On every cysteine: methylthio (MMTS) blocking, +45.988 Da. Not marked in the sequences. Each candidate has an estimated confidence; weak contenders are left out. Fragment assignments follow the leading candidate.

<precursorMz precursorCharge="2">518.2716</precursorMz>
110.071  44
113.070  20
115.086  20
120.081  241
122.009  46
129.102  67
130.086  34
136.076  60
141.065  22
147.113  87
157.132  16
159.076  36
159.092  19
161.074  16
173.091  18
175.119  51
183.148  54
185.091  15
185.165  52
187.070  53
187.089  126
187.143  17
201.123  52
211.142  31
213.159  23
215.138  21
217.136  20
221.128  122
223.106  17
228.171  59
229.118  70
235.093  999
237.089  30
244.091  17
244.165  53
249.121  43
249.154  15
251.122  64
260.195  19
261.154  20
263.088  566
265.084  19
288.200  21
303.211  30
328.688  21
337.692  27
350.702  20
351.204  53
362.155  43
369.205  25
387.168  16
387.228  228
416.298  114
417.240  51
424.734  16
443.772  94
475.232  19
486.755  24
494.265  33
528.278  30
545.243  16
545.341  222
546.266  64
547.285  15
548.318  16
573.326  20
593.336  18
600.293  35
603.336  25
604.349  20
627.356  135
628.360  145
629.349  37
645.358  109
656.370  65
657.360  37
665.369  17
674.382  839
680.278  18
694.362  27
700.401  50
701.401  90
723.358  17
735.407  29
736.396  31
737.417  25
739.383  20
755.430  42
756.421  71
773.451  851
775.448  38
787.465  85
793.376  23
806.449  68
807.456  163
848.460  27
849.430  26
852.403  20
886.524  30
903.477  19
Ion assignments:
ion	m/z
y1	147.113
y2	303.211
y3	416.298
y4	545.341
y5	674.382
y5²⁺	337.692
y6	773.451
y6²⁺	387.228
y7	886.524
y7²⁺	443.772
b2	263.088
b3	362.155
y1-H2O	129.102
y1-NH3	130.086
y5-H2O	656.370
y5-NH3	657.360
y5-H2O²⁺	328.688
y6-H2O	755.430
y6-NH3	756.421
a1	122.009
a2	235.093
LV-CO internal	185.165
VE-CO internal	201.123
LV internal	213.159
VE internal	229.118
EELR internal	528.278
Best match: CLVEELRK
Posterior probability: 99%
PTMs: only the fixed ones
Chemical formula: C43H78N12O13S2
Monoisotopic mass: 1034.5253 Da
Precursor error: +3.3 ppm
Measured neutral mass: 1034.529 Da
Order taken from the database: none

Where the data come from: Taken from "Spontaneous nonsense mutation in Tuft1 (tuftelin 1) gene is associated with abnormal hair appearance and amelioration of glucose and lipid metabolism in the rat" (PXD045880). Derived from Rattus norvegicus. Liver powder solubilised in 1% SDS, reduced with TCEP, alkylated with MMTS, SP4 cleanup, Lys-C/trypsin digestion, C18 desalting; 50 cm C18 nanoLC, 120 min gradient, Orbitrap Exploris 480 DDA with FAIMS (-40/-60 V). The peptides result from digestion with trypsin. Instrument: Orbitrap Exploris 480, HCD.